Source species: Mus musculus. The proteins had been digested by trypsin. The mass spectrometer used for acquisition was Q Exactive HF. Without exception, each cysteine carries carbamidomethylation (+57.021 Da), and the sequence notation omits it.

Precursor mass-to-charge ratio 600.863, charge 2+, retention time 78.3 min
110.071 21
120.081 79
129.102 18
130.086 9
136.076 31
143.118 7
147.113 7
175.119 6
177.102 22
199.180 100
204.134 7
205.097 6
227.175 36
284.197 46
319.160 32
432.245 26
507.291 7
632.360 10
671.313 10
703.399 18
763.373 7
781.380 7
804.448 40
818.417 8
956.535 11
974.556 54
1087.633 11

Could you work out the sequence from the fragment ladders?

The neutral mass of the precursor (m/z 600.863, 2+) is 1199.711 Da.

y series read C-terminus first; origin at water plus a proton (19.018):
y1 147.113: +128.095 = K
y2 204.134: +57.021 = G
y3 319.160: +115.026 = maybe D
y4 432.245: +113.085 = L/I
y6 632.360: +200.115 = perhaps L/I + S, or T + V (order unknown)
y7 703.399: +71.039 = A
y8 804.448: +101.049 = T
y10 974.556: +170.108 = perhaps A + V, or G + L/I (order unknown)
y11 1087.633: +113.077 = L/I
MH+ exceeds the last y ion by 113.09, corresponding to L/I

b ladder as read from the N-terminus, with a proton (1.007) as the base:
b2 227.175: +226.168 = maybe L/I + L/I
b3 284.197: +57.022 = G

From b 284.197, y 804.448 and the neutral mass: 113.08 = L/I

Combined: LLGLTA[gap 200.115]L[gap 115.026]GK. These steps give only the mass of each gap. Each L may be isoleucine.

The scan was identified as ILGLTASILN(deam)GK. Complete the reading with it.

200.115: SI, 200.116 by calculation
115.026: N(deam), 115.027 by calculation
Its calculated mass is 1199.713 Da, and the precursor gives 1199.711.

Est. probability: 99%
Peak labels: 129.102 -> y1-18, 130.086 -> y1-17, 147.113 -> y1, 199.180 -> a2, 204.134 -> y2, 227.175 -> b2, 284.197 -> b3, 319.160 -> y3, 432.245 -> y4, 632.360 -> y6, 703.399 -> y7, 804.448 -> y8, 956.535 -> y10-18, 974.556 -> y10, 1087.633 -> y11